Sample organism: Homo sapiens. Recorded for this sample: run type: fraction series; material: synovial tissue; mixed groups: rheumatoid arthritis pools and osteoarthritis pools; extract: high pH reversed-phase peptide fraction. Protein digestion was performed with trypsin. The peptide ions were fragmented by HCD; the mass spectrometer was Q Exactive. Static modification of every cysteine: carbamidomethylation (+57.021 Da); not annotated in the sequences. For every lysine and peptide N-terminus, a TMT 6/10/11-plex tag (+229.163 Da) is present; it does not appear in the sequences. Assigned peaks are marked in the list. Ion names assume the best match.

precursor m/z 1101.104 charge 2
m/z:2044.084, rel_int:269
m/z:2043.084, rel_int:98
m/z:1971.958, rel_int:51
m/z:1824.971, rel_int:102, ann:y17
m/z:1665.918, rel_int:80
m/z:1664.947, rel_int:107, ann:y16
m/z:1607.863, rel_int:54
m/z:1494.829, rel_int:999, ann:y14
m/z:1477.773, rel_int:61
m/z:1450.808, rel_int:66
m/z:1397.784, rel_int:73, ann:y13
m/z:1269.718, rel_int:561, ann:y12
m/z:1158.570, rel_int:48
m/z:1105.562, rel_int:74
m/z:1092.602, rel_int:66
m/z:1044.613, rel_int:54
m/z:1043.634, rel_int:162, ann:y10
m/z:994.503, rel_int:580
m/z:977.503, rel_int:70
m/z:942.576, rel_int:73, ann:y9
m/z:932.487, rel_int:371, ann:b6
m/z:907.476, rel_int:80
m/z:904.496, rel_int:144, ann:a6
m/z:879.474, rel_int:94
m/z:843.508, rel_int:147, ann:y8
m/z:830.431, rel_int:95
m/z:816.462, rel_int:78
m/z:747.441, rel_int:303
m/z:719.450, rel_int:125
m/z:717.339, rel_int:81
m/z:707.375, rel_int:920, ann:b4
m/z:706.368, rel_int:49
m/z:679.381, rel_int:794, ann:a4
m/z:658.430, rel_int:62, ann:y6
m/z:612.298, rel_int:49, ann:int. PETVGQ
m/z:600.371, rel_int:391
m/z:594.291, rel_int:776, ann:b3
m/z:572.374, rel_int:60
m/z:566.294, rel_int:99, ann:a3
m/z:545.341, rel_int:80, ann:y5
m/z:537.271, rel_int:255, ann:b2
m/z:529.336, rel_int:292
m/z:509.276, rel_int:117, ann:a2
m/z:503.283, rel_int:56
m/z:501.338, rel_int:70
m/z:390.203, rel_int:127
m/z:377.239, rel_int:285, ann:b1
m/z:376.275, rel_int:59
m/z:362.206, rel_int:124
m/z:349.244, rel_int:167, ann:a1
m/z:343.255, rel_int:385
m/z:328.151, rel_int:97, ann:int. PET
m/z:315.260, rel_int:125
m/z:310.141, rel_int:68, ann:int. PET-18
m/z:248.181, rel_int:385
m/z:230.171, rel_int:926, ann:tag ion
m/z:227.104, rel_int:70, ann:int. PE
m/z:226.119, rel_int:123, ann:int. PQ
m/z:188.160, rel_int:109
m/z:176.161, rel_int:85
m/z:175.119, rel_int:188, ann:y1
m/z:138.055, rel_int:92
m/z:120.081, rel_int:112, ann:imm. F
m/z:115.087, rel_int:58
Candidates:
#1 FCGLPQPETVGQLGTVLR (0.99)
Calculated monoisotopic mass: 2200.1877 Da; Intensity explained: 62%; Source protein: Myeloperoxidase (MPO, P05164); Protein positions: 605-622; Organism: Homo sapiens; Order not shown by the fragments: P7-E8, G11-Q12, G14-L17